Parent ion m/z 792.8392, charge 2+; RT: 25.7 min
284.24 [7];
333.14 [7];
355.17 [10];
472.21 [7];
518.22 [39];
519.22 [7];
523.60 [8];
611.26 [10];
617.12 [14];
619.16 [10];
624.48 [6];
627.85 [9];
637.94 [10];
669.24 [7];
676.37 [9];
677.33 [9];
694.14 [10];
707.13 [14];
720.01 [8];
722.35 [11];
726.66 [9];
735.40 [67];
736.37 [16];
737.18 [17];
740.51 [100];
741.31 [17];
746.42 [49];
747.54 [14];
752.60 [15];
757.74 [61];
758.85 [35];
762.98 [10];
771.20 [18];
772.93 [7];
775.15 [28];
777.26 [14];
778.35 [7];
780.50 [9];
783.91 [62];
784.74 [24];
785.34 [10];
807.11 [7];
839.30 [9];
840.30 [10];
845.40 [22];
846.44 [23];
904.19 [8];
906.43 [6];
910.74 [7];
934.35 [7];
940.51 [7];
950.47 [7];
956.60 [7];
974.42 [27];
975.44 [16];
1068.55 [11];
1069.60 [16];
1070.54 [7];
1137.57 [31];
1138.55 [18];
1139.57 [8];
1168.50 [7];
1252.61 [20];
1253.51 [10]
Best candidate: DGC[Carbamidomethyl]DYEVEVYAHK, 0.99
Modified residues: carbamidomethylation on C3 | Monoisotopic mass: 1583.6562 Da | Error: +4.8 ppm | Matched intensity: 41% | Bonds covered: 10 of 12
Fragment ions:
y2: 284.24
b3: 333.14
y3: 355.17
y4: 518.22
y4+i: 519.22
b5: 611.26
b12²⁺: 720.01
y12²⁺: 735.40
y6: 746.42
y6+i: 747.54
parent-H2O²⁺: 783.91
b7: 839.30
y7: 845.40
y8-H2O: 956.60
y8: 974.42
y8+i: 975.44
y9: 1137.57
y9+i: 1138.55
y10: 1252.61
y10+i: 1253.51

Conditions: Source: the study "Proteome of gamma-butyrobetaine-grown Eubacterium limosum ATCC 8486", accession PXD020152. Source organism: Eubacterium limosum. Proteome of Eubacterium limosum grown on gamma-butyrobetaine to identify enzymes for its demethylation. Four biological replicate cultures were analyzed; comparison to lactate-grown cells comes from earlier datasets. Digestion was done with trypsin. Recorded on Orbitrap Fusion. Low-resolution MS/MS; allow 0.5 m/z on fragment masses.